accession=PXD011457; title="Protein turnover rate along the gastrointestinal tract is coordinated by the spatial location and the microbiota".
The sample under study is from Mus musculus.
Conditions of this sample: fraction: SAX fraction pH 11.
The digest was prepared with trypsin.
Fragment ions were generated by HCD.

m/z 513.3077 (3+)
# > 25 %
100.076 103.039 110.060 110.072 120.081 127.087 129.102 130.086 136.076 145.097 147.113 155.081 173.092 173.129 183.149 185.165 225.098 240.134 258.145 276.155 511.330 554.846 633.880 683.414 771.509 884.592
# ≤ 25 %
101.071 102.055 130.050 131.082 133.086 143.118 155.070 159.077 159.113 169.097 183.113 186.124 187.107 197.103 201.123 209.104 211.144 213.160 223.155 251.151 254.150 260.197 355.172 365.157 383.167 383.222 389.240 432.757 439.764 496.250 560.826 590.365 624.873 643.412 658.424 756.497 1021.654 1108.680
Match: ATVSASHIIRIIEK
Reliability: almost certain
Monoisotopic mass: 1536.8988 Da | Precursor mass error: +1.6 ppm | Explained intensity: 67% | Cleavages seen: 11 of 13 | Protein match: ATP-dependent translocase ABCB1 (Abcb1a, P21447) | Protein positions: 997-1010 | Organism: Mus musculus | Neutral mass: 1536.901 Da | Residues whose order the peaks leave open: A1-T2, R10-I11
Interpreted peaks: 102.055 immonium E, 110.072 immonium H, 129.102 y(1)-H2O, 130.086 y(1)-NH3, 131.082 int SA-CO, 145.097 a(2), 147.113 y(1), 155.081 b(2)-H2O, 159.077 int SA, 159.113 int VS-CO, 169.097 int VS-H2O, 173.092 b(2), 173.129 int TV-CO, 183.113 int TV-H2O, 187.107 int VS, 197.103 int SH-CO, 201.123 int TV, 223.155 int HI-CO, 225.098 int SH, 251.151 int HI, 254.150 b(3)-H2O, 258.145 y(2)-H2O, 276.155 y(2), 383.167 int SASH, 389.240 y(3), 511.330 y(8)(2+), 554.846 y(9)(2+), 590.365 y(10)(2+), 624.873 y(11)-H2O(2+), 633.880 y(11)(2+), 658.424 y(5), 683.414 y(12)(2+), 771.509 y(6), 884.592 y(7), 1021.654 y(8), 1108.680 y(9)